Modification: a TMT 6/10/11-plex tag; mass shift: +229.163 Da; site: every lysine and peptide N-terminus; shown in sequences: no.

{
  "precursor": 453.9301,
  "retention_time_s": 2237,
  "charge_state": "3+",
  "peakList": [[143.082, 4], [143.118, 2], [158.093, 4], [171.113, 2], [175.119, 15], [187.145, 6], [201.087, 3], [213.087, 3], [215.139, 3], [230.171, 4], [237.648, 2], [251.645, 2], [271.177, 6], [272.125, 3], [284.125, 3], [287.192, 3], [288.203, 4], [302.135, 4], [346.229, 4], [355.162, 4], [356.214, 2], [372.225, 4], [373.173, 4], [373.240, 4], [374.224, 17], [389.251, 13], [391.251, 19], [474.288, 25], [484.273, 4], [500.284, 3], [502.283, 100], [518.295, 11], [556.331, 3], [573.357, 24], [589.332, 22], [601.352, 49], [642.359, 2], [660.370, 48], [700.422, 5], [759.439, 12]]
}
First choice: GSQVVAAETIR
Certainty: 99%
Close rivals: nothing close
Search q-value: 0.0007; From protein: LD15586p (l(2)k09913, Q7K274); Location: 191-201; Organism: Drosophila melanogaster; Order not shown by the fragments: none
Annotated peaks:
  175.119 y1
  288.203 y2
  389.251 y3
  518.295 y4
  589.332 y5
  660.370 y6
  759.439 y7
  287.192 b1
  374.224 b2
  502.283 b3
  601.352 b4
  700.422 b5
  158.093 y1-NH3
  271.177 y2-NH3
  372.225 y3-NH3
  500.284 y4-H2O
  642.359 y6-H2O
  356.214 b2-H2O
  484.273 b3-H2O
  346.229 a2
  474.288 a3
  573.357 a4
  143.082 AA internal
  143.118 VA-CO internal
  171.113 VA internal
  187.145 TI-CO internal
  201.087 AE internal
  215.139 TI internal
  272.125 AAE internal
  284.125 AET-H2O internal
  302.135 AET internal
  373.173 AAET internal
  230.171 intact tag

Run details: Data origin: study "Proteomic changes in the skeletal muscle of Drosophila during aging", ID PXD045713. Sample source (organism): Drosophila melanogaster. Enzyme: trypsin. Fragmentation was carried out by HCD, with Orbitrap Fusion as the instrument.